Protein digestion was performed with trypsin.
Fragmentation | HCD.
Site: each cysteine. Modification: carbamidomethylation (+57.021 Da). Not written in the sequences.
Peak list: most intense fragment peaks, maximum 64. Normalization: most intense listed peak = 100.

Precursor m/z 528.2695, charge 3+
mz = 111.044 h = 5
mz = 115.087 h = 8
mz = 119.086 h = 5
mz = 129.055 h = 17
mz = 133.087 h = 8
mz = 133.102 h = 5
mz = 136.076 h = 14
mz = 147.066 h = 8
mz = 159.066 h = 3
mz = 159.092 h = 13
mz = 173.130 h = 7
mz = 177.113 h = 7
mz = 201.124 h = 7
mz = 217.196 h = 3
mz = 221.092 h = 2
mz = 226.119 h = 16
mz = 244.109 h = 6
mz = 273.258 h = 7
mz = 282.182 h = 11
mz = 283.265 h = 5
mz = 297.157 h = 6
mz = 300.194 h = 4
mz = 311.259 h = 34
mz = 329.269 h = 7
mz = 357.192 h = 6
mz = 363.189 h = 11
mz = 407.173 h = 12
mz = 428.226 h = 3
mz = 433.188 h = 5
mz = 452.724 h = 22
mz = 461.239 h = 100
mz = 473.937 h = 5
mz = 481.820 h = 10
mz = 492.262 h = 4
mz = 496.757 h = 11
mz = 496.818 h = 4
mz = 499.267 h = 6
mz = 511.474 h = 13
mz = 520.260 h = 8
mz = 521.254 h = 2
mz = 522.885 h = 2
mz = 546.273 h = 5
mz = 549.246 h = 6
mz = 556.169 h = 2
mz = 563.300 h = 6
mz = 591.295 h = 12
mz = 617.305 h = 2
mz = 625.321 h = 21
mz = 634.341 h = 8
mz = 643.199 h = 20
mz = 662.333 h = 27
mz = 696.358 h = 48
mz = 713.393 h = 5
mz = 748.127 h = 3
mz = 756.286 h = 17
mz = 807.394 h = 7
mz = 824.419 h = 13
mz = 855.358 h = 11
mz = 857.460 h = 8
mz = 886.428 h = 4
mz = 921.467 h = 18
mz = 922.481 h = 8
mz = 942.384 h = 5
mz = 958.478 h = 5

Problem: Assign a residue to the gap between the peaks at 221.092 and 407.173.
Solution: The spacing of 186.081 matches tryptophan (W), whose residue mass is 186.079.

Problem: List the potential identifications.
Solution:
1. YGWLAAPQAYVSEK - confident, 99%

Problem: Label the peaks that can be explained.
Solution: imm. Y = 136.076; imm. W = 159.092; b2+ = 221.092; internal PQ = 226.119; internal GW = 244.109; internal APQ = 297.157; internal GWL = 357.192; y3+ = 363.189; b3+ = 407.173; y8-NH3++ = 452.724; y8++ = 461.239; a4+ = 492.262; y9++ = 496.757; b4+ = 520.260; a5+ = 563.300; b5+ = 591.295; y5+ = 625.321; a6+ = 634.341; b6+ = 662.333; y6+ = 696.358; y7-NH3+ = 807.394; y7+ = 824.419; y8+ = 921.467; b9+ = 958.478

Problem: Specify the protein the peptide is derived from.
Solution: 1,4-alpha-glucan-branching enzyme (GBE1, Q04446), residues 594 to 607.

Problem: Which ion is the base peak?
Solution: m/z 461.239 is y8++: the last 8 residues (PQAYVSEK), charge 2+.

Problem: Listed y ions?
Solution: y3, y5, y6, y7, y8 and y9.

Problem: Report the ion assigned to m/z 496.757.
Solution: That's y9++ at m/z 496.757, in other words the last 9 residues (APQAYVSEK), charge 2+.